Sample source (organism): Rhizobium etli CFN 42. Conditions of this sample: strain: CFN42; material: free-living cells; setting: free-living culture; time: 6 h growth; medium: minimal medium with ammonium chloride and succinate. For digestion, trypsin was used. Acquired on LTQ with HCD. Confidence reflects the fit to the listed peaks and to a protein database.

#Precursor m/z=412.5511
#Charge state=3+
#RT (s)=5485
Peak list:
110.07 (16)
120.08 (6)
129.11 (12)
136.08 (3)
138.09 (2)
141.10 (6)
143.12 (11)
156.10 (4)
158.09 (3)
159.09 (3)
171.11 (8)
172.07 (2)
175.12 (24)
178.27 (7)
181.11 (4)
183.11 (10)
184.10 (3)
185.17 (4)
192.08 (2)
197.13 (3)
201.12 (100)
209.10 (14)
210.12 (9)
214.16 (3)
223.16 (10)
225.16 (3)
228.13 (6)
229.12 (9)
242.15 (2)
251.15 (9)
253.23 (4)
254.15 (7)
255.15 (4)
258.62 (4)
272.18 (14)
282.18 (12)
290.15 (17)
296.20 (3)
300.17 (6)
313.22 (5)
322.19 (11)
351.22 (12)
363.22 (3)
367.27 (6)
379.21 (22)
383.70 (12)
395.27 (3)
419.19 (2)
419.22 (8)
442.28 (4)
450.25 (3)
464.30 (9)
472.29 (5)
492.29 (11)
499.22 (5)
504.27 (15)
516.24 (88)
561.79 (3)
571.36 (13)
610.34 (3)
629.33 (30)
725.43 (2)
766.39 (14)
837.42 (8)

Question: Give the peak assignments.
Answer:
201.12 a2
516.24 y4
629.33 y5
175.12 y1
379.21 int(GLAH)
290.15 y2
110.07 Imm-H
504.27 y9^2
209.10 int(AH)
766.39 y6
383.70 y6^2
322.19 int(LAH)
143.12 int(LG-CO)
223.16 int(HI-CO)
229.12 b2
251.15 int(HI)
837.42 y7
419.22 y7^2
171.11 int(LG)
499.22 y4-NH3
258.62 y4^2
181.11 int(AH-CO)
158.09 y1-NH3
242.15 int(GLA)
419.19 y3

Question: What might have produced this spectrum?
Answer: DLGLAHIPEDR
Confidence: 99%

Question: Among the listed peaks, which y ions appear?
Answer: y1, y2, y3, y4, y5, y6, y7 and y9.